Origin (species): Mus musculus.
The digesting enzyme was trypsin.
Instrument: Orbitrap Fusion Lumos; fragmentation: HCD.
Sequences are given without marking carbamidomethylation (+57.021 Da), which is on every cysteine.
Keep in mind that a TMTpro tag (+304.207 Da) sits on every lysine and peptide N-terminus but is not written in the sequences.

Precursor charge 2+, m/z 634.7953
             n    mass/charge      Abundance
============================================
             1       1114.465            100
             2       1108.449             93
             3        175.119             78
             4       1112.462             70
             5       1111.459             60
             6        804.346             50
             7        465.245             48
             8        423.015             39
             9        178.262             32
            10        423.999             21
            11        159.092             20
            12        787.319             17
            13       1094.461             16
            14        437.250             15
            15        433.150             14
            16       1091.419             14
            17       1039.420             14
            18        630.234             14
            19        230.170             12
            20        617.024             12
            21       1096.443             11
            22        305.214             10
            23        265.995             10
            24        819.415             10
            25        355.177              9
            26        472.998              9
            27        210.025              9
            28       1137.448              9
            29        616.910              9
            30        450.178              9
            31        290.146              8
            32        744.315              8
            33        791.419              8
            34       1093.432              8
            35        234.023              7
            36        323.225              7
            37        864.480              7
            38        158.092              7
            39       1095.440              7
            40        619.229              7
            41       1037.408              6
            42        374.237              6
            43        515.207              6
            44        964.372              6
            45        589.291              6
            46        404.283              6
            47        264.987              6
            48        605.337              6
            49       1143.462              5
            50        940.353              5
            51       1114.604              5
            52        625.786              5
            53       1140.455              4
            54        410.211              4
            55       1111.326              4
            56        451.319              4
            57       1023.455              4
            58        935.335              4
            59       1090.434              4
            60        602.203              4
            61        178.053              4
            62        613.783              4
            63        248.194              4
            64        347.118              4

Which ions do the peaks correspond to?
175.119 (y(1) +R), 290.146 (y(2) +D), 450.178 (y(3) +C), 804.346 (y(6) +PAW), 465.245 (b(1) +C), 819.415 (b(4) +PAW), 158.092 (y(1)-NH3), 433.150 (y(3)-NH3), 619.229 (y(4)-NH3), 787.319 (y(6)-NH3), 437.250 (a(1)), 605.337 (a(3)), 791.419 (a(4)), 625.786 (parent-H2O^2+), 355.177 (int. PAW), 515.207 (int. PAWC), 630.234 (int. PAWCD), 159.092 (W immonium), 305.214 (whole tag)

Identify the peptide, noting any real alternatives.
{"CPAWCDR": 0.90}

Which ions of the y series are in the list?
y1, y2, y3 and y6.